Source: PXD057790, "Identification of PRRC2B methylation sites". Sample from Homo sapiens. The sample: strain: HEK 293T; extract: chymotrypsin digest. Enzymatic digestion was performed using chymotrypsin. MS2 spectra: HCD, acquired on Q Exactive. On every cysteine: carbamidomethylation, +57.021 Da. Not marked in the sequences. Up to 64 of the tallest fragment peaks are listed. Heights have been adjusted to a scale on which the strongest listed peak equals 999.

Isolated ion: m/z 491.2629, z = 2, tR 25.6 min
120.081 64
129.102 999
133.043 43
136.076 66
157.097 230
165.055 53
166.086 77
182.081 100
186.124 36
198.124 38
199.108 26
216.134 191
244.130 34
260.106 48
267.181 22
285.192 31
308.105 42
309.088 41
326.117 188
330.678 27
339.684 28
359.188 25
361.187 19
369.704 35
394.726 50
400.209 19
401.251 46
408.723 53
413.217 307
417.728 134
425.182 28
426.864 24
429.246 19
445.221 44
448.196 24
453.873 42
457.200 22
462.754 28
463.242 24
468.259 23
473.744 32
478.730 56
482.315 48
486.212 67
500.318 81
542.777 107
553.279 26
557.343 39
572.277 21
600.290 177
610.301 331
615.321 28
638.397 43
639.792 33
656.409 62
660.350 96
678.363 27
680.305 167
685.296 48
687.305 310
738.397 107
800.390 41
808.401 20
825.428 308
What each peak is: 166.086 -> y1 | 326.117 -> y2 | 425.182 -> y3 | 553.279 -> y4 | 610.301 -> y5 | 738.397 -> y6 | 369.704 -> y6++ | 825.428 -> y7 | 413.217 -> y7++ | 462.754 -> y8++ | 157.097 -> b2 | 244.130 -> b3 | 429.246 -> b5 | 557.343 -> b6 | 656.409 -> b7 | 408.723 -> b8++ | 308.105 -> y2-H2O | 361.187 -> y6-NH3++ | 808.401 -> y7-NH3 | 638.397 -> b7-H2O | 400.209 -> b8-NH3++ | 129.102 -> a2 | 216.134 -> a3 | 401.251 -> a5 | 186.124 -> KG internal | 260.106 -> VC internal | 285.192 -> GKV internal | 445.221 -> GKVC internal | 120.081 -> Imm-F | 133.043 -> Imm-C(cam)
Sequence: GVSKGKVCF
Probability correct: 99%
Error: -0.1 ppm; Explained intensity: 63%; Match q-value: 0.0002; Source protein: Heterogeneous nuclear ribonucleoprotein U (HNRNPU, Q00839); Protein's organism: Homo sapiens; Residues the ladder does not order: none